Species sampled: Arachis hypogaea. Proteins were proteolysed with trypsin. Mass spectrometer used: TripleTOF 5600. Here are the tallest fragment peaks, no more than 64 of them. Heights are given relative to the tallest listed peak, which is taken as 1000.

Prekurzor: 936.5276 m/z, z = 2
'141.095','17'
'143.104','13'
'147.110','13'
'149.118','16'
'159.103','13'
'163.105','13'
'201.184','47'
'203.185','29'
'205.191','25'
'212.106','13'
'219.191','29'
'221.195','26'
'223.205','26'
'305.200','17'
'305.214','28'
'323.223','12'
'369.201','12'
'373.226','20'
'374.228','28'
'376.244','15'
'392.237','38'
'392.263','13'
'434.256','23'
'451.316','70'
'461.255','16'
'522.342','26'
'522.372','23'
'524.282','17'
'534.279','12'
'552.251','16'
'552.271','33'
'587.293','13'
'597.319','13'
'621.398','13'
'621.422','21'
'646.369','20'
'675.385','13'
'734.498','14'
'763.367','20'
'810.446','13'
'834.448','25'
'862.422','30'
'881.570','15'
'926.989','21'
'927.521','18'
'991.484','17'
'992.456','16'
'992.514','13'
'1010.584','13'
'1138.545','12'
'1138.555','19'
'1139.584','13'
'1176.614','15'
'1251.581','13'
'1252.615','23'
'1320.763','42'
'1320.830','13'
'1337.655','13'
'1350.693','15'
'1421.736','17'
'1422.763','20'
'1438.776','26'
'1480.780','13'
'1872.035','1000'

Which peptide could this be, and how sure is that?
1. (itraq8)-SC(cam)PNVEFIVAK(itraq8) - very strong, 99%

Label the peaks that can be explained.
y(1) 451.316, y(2) 522.342, y(3) 621.422, y(4) 734.498, y(5) 881.570, y(9) 1320.763, y(10) 1480.780, b(1) 392.237, b(2) 552.271, b(4) 763.367, b(5) 862.422, b(6) 991.484, b(7) 1138.555, b(9) 1350.693, b(10) 1421.736, a(2) 524.282, parent-H2O^2 927.521, parent 1872.035

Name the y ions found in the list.
y1, y2, y3, y4, y5, y9 and y10.

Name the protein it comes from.
Peroxidase (Ahy_Scaffold1g107154, A0A444WUN0), residues 31 to 41.